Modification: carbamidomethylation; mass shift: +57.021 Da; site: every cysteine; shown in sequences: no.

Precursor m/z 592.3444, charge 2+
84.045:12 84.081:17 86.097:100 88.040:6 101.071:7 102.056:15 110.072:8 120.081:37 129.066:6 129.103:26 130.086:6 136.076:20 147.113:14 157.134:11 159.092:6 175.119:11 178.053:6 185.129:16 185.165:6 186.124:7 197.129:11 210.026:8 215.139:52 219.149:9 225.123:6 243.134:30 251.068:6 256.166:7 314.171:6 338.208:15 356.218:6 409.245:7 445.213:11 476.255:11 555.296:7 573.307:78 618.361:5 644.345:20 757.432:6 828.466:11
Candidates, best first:
#1 EIIALAPPTMK 99%
PTMs: none
Mass error: +5.1 ppm
Matched intensity: 73%
Bond coverage: 7 of 10
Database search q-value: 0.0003
Precursor neutral mass: 1182.674 Da
Residues whose order the peaks leave open: E1-I2, P8-M10
Explained peaks: y(1) at 147.11 | y(4) at 476.26 | y(5) at 573.31 | y(6) at 644.35 | y(7) at 757.43 | y(8) at 828.47 | b(2) at 243.13 | b(3) at 356.22 | y(1)-H2O at 129.10 | y(1)-NH3 at 130.09 | y(5)-H2O at 555.30 | b(2)-H2O at 225.12 | b(3)-H2O at 338.21 | b(4)-H2O at 409.25 | a(1) at 102.06 | a(2) at 215.14 | int. IA-CO at 157.13 | int. IA at 185.13 | int. ALA at 256.17 | Imm-E-H2O at 84.05 | Imm-K-NH3 at 84.08 | Imm-L/I at 86.10

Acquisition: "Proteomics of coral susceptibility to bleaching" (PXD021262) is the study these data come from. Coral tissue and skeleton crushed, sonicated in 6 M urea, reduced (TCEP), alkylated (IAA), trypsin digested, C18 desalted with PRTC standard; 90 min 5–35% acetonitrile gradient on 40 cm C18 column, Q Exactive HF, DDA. The sample: organism: Montipora capitata; material: coral tissue and skeletal matrix. Protease: trypsin. Fragmentation = HCD.